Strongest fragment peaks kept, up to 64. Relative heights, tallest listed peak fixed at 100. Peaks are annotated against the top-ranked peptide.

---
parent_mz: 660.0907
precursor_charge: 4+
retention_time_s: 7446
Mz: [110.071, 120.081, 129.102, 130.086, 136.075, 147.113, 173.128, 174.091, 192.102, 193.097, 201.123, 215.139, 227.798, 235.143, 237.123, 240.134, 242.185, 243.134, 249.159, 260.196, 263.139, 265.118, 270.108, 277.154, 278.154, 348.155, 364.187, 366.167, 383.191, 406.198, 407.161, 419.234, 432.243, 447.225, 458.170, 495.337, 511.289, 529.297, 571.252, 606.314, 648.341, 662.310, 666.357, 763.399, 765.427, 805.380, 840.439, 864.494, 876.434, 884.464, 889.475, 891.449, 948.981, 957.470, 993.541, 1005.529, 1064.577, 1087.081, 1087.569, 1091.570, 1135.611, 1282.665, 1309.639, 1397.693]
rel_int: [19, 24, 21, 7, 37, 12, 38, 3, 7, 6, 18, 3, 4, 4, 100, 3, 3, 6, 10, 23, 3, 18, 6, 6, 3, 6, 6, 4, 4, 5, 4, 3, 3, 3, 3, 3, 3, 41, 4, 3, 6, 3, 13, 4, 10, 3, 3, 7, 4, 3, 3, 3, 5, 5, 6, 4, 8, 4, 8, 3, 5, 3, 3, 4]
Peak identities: 147.113 [y1+ +K] | 260.196 [y2+ +L] | 432.243 [y4+ +GD] | 529.297 [y5+ +P] | 666.357 [y6+ +H] | 765.427 [y7+ +V] | 864.494 [y8+ +V] | 993.541 [y9+ +E] | 1064.577 [y10+ +A] | 1135.611 [y11+ +A] | 1282.665 [y12+ +F] | 1397.693 [y13+ +D] | 763.399 [y14++ +K] | 884.464 [y16++ +LE] | 948.981 [y17++ +E] | 1005.529 [y18++ +L] | 1087.081 [y19++ +Y] | 265.118 [b2+ +TY] | 366.167 [b3+ +T] | 129.102 [y1-H2O+] | 130.086 [y1-NH3+] | 242.185 [y2-H2O+] | 511.289 [y5-H2O+] | 648.341 [y6-H2O+] | 348.155 [b3-H2O+] | 447.225 [b4-H2O+] | 237.123 [a2+] | 173.128 [internal-TV-CO] | 201.123 [internal-TV] | 215.139 [internal-LE-CO] | 235.143 [internal-VY-CO] | 243.134 [internal-LE] | 249.159 [internal-YL-CO] | 263.139 [internal-VY] | 270.108 [internal-PGD] | 277.154 [internal-YL] | 364.187 [internal-YTV] | 383.191 [internal-PGDL] | 406.198 [internal-YLE] | 110.071 [H immonium] | 120.081 [F immonium] | 136.075 [Y immonium]
First choice: TYTVYLELEKDFAAEVVHPGDLK
Match confidence: firm
Modifications: none
Formula: C122H185N27O38
Theoretical neutral mass: 2636.3374 Da
From protein: Tyrosine--tRNA ligase, cytoplasmic (Yars1, Q91WQ3)
Position in protein: 288-310
Taxon: Mus musculus
Observed mass: 2636.334 Da
Order not fixed by the main ion series: T1-Y2, L8-E9, G20-D21

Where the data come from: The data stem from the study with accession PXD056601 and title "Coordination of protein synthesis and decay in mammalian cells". The sample was sourced from Mus musculus. Protease used: trypsin. Fragment spectra were generated by HCD and measured on Orbitrap Exploris 480.